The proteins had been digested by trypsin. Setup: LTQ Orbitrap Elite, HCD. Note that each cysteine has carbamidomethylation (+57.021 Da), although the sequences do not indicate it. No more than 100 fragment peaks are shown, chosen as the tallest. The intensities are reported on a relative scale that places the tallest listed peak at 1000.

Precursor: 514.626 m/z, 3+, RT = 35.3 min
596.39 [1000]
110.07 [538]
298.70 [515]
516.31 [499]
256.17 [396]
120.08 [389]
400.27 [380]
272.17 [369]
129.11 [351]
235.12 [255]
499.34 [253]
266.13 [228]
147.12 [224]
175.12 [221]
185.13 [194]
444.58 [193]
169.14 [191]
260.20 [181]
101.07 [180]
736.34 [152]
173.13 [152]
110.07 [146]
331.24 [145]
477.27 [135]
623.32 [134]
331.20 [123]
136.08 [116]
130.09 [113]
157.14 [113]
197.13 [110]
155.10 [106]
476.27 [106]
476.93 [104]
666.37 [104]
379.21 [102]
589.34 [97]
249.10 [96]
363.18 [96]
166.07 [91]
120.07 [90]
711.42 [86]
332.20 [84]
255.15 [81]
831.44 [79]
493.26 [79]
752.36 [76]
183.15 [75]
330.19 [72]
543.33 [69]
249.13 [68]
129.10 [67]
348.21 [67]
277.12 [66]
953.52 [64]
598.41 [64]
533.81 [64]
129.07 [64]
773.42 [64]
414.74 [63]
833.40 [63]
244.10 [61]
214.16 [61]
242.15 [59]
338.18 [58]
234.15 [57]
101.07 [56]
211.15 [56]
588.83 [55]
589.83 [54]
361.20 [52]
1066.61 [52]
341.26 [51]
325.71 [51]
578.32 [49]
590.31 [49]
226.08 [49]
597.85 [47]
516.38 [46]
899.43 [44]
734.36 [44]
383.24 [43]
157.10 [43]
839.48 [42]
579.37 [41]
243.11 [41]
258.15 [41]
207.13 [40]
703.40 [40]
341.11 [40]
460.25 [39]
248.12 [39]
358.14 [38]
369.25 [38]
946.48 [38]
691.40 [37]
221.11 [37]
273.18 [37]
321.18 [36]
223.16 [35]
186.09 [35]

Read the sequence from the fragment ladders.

The neutral mass calculated from the precursor m/z 514.626 and charge 3+ is 1540.856 Da.

y series from the C-terminal end, starting value H2O + H+ (19.018):
y2 272.17: +253.15 = tentatively P + R, order unknown
y3 400.27: +128.10 = K
y4 499.34: +99.07 = V
y5 596.39: +97.05 = P
y6 711.42: +115.03 = D
y7 839.48: +128.06 = Q
y8 953.52: +114.04 = N
y9 1066.61: +113.09 = L/I
Gap from the last y ion to MH+: 475.25 = an open gap

Reading from the N-terminal end, the b series starts at a proton (1.007):
b 348.21: +347.20 = an open gap
b 476.27: +128.06 = Q
b 703.40: +227.13 = tentatively A + R, or L/I + N, or Q + V, order unknown
b 946.48: +243.08 = tentatively D + Q, or E + N, order unknown

Together the steps give <gap 347.20>QLNQDPVK<gap 253.15>, with each open stretch written as its mass. L stands for leucine or isoleucine, which have the same mass.

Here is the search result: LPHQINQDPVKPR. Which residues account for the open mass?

LPH accounts for the 347.20 gap (calc. 347.196).
PR accounts for the 253.15 gap (calc. 253.154).
Whole peptide: calculated 1540.847 Da, measured 1540.856.

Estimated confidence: high
Interpreted peaks:
| m/z | ion |
|---|---|
| 255.15 | y2-NH3 |
| 272.17 | y2 |
| 298.70 | y5^2 |
| 330.19 | b3-H2O |
| 348.21 | b3 |
| 358.14 | NQD internal |
| 363.18 | PHQ internal |
| 379.21 | HQI internal |
| 383.24 | y3-NH3 |
| 400.27 | y3 |
| 444.58 | y11^3 |
| 476.27 | b4 |
| 476.93 | y12^3 |
| 477.27 | y8^2 |
| 493.26 | HQIN internal |
| 499.34 | y4 |
| 533.81 | y9^2 |
| 588.83 | y10-H2O^2 |
| 596.39 | y5 |
| 666.37 | y11^2 |
| 703.40 | b6 |
| 711.42 | y6 |
| 839.48 | y7 |
| 946.48 | b8 |
| 953.52 | y8 |
| 1066.61 | y9 |